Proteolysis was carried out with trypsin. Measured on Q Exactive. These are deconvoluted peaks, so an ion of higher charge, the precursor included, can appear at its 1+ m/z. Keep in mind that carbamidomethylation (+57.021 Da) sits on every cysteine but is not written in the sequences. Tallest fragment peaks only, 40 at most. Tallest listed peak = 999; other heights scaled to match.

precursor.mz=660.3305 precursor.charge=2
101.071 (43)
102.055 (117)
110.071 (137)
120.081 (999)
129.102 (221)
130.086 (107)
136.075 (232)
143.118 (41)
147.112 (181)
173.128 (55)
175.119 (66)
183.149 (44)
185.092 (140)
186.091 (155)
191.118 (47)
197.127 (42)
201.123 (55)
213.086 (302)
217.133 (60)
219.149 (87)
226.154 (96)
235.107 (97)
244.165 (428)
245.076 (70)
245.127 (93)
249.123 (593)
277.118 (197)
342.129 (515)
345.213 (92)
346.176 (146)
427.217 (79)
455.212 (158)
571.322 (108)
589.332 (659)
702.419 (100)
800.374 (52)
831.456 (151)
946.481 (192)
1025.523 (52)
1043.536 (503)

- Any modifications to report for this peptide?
  No, none.

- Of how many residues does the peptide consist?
  The peptide has 11 residues.

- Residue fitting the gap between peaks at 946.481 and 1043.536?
  Subtraction gives 97.055, which matches the residue mass of proline (P) (97.053).

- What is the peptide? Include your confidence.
  FEPDEIPFTPK
How sure: 99%

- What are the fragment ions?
  102.055: imm(E); 120.081: imm(F); 129.102: y1-H2O; 130.086: y1-NH3; 147.112: y1; 185.092: int(PD-CO); 213.086: int(PD); 217.133: int(PF-CO); 226.154: y2-H2O; 244.165: y2; 245.076: int(DE); 245.127: int(PF); 249.123: a2; 277.118: b2; 342.129: int(EPD); 345.213: y3; 346.176: a3; 455.212: int(PDEI); 571.322: y5-H2O; 589.332: y5; 702.419: y6; 831.456: y7; 946.481: y8; 1025.523: y9-H2O; 1043.536: y9

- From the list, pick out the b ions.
  b2.

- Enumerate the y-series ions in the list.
  y1, y2, y3, y5, y6, y7, y8 and y9.